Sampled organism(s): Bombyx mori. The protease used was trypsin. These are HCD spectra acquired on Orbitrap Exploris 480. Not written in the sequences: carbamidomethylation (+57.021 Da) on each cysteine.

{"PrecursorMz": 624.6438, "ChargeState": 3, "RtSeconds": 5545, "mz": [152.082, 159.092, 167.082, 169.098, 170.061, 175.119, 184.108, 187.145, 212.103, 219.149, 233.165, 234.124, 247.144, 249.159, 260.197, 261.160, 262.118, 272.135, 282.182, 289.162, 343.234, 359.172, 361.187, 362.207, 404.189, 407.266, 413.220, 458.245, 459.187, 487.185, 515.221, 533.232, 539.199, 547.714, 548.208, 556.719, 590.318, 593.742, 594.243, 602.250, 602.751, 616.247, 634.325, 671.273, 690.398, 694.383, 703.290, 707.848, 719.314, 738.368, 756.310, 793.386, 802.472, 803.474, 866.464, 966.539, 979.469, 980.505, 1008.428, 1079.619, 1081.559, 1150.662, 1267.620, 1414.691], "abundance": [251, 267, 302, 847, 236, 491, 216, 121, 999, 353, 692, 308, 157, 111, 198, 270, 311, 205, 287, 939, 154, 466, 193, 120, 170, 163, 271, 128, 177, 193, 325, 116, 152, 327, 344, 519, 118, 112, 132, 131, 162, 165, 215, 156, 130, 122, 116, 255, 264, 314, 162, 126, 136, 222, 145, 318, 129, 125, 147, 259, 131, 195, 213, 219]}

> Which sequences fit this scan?
PNFVFGETNKSEDFLK [99%]

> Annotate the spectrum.
260.197 (y2) | 407.266 (y3) | 738.368 (y6) | 866.464 (y7) | 980.505 (y8) | 1081.559 (y9) | 1267.620 (y11) | 1414.691 (y12) | 707.848 (y12 2+) | 212.103 (b2) | 359.172 (b3) | 458.245 (b4) | 184.108 (a2) | 361.187 (internal NFV)

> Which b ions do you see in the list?
b2, b3 and b4.

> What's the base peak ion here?
The annotation at m/z 212.103 is b2, which stands for the first 2 residues (PN), charge 1+.

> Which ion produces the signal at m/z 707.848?
The peak at m/z 707.848 comes from y12 2+, that is, the last 12 residues (FGETNKSEDFLK), charge 2+.